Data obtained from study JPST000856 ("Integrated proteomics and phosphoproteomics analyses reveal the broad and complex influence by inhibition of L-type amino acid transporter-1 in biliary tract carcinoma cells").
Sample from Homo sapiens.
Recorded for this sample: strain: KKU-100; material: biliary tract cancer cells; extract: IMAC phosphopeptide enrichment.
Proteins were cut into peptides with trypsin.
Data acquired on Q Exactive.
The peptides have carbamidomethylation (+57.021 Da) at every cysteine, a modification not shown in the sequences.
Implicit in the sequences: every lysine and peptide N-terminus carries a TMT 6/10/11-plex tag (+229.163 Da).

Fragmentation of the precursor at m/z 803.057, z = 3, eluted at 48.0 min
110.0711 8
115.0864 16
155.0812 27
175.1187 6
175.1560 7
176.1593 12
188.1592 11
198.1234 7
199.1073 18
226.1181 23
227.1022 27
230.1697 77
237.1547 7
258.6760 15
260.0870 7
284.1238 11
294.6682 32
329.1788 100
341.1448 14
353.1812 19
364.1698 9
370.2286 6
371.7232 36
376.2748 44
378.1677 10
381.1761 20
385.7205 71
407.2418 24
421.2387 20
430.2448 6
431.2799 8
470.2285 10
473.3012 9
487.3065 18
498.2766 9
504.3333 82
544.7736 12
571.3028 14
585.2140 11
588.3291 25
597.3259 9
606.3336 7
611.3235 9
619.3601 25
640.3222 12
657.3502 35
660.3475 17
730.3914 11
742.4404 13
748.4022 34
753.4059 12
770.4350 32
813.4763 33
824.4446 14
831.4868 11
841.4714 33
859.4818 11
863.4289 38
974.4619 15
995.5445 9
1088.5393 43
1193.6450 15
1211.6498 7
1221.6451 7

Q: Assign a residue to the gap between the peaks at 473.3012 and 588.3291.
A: The distance between the peaks is 115.0279, which fits the residue mass of aspartate (D), 115.0269.

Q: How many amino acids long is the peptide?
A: Peptide length = 17 residues.

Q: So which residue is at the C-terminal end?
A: K, lysine.

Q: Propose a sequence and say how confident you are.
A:
1) SRDS[Phospho]LAPGPEPQDEDQK, probability 99%

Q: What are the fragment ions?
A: 329.1788 is b4-H3PO4^2+; 504.3333 is y2; 230.1697 is tag ion; 385.7205 is b5-H3PO4^2+; 376.2748 is y1; 1088.5393 is y7; 863.4289 is y5; 657.3502 is b4-H3PO4; 748.4022 is y4; 841.4714 is b6-H3PO4; 294.6682 is b3^2+; 770.4350 is b5-H3PO4; 155.0812 is int. PG; 227.1022 is int. PE; 588.3291 is b3; 619.3601 is y3; 226.1181 is int. PQ; 421.2387 is b6-H3PO4^2+; 381.1761 is int. PGPE; 199.1073 is int. PE-CO; 487.3065 is y2-NH3; 974.4619 is y6-NH3; 341.1448 is int. PQD; 571.3028 is b3-NH3; 544.7736 is y7^2+; 585.2140 is int. PQDED; 730.3914 is y4-H2O; 284.1238 is int. GPE; 378.1677 is b4^2+; 470.2285 is b6^2+; 995.5445 is b8-H3PO4; 473.3012 is b2; 498.2766 is b8-H3PO4^2+; 611.3235 is b10-H3PO4^2+; 1221.6451 is b10-H3PO4; 198.1234 is int. PQ-CO; 237.1547 is b2^2+

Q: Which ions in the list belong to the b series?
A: b2, b3, b4 and b6.